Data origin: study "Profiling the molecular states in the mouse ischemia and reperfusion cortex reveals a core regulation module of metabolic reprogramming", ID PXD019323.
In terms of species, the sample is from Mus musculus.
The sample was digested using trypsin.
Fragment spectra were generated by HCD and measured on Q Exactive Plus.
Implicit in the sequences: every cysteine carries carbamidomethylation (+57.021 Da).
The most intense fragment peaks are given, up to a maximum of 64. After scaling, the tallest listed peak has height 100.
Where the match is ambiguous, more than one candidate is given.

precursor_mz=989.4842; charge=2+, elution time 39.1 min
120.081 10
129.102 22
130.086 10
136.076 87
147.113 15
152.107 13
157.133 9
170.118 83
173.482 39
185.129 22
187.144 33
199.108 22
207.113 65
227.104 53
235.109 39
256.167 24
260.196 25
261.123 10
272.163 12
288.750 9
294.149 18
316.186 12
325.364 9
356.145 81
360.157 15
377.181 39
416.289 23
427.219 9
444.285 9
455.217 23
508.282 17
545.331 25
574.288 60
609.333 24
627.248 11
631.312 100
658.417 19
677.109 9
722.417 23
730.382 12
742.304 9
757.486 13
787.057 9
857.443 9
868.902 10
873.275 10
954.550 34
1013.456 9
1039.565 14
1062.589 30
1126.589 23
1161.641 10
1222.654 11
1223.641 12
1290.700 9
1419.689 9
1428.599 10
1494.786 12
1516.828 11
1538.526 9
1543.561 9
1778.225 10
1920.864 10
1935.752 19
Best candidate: SFYPEEVSSMVLTK(hib)M(ox)K
Reliability: high, 90%
Mods: hydroxyisobutyrylation on K14 and oxidation on M15
Calculated monoisotopic mass: 1976.9475 Da
Bonds covered: 8 of 15
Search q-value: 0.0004
Protein match: Heat shock cognate 71 kDa protein (Hspa8, P63017)
Position in protein: 113-128
Order not fixed by the main ion series: S1-F2, Y3-V7, S9-V11
Interpreted peaks: Imm-F 120.081, y1-H2O 129.102, y1-NH3 130.086, Imm-Y 136.076, y1 147.113, a2 207.113, b2 235.109, y2 294.149, internal PEE 356.145, y3-CH4SO 444.285, internal PEEV 455.217, y3 508.282, y4-CH4SO 545.331, y4 609.333, y5-CH4SO 658.417, y5 722.417, y6-CH4SO 757.486, y8 1039.565, y9-CH4SO 1062.589, y9 1126.589, y11-CH4SO 1290.700